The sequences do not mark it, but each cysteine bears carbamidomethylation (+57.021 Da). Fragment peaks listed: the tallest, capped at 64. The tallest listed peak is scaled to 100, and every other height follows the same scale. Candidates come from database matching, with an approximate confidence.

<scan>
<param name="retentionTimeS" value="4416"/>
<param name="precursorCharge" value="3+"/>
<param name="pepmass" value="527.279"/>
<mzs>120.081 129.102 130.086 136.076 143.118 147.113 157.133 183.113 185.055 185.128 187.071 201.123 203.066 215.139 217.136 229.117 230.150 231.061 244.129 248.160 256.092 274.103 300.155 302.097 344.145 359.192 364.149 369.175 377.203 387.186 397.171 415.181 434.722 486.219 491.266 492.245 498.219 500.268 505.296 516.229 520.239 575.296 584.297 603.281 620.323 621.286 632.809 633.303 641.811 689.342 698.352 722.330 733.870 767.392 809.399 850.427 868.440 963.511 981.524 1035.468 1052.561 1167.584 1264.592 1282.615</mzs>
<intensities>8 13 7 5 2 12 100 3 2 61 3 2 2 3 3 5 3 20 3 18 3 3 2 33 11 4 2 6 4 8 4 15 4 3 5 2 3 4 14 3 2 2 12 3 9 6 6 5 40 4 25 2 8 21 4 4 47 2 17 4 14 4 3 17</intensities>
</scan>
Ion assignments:
| m/z | ion |
|---|---|
| 147.113 | y1 +K |
| 248.160 | y2 +T |
| 377.203 | y3 +E |
| 505.296 | y4 +K |
| 620.323 | y5 +D |
| 767.392 | y6 +F |
| 868.440 | y7 +T |
| 434.722 | y7++ |
| 981.524 | y8 +L |
| 491.266 | y8++ |
| 1052.561 | y9 +A |
| 1167.584 | y10 +D |
| 584.297 | y10++ |
| 1282.615 | y11 +N[+0.9840] |
| 641.811 | y11++ |
| 698.352 | y12++ +L |
| 733.870 | y13++ +A |
| 185.128 | b2 +LA |
| 129.102 | y1-H2O |
| 130.086 | y1-NH3 |
| 230.150 | y2-H2O |
| 359.192 | y3-H2O |
| 850.427 | y7-H2O |
| 963.511 | y8-H2O |
| 575.296 | y10-H2O++ |
| 632.809 | y11-H2O++ |
| 633.303 | y11-NH3++ |
| 689.342 | y12-H2O++ |
| 157.133 | a2 |
| 187.071 | DA internal |
| 201.123 | LN[+0.9840]-CO internal |
| 203.066 | N[+0.9840]D-CO internal |
| 215.139 | LT internal |
| 229.117 | LN[+0.9840] internal |
| 231.061 | N[+0.9840]D internal |
| 244.129 | DK internal |
| 300.155 | ALN[+0.9840] internal |
| 302.097 | N[+0.9840]DA internal |
| 344.145 | LN[+0.9840]D internal |
| 364.149 | TFD internal |
| 415.181 | ALN[+0.9840]D internal |
| 492.245 | TFDK internal |
| 520.239 | FDKE internal |
| 120.081 | imm F |
What it could be: {"LALN[+0.9840]DALTFDKETK": "99%"}
Mods: deamidation on N4
Formula: C70H114N16O25
Calculated mass: 1578.8141 Da
Matched intensity: 89%
Bond coverage: 13 of 13
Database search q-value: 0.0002

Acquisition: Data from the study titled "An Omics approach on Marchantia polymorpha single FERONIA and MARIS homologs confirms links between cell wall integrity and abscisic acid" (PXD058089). Source species: Marchantia polymorpha. Sample details: run type: fraction series; material: thallus with rhizoids; pooled conditions: Tak-1, Tak-2, Mpfer-1, Mpmri-1; extract: strong cation exchange fractionation; fraction: SCX fraction 5. Enzyme used for proteolysis: trypsin. Fragmentation: HCD; instrument: Q Exactive Plus.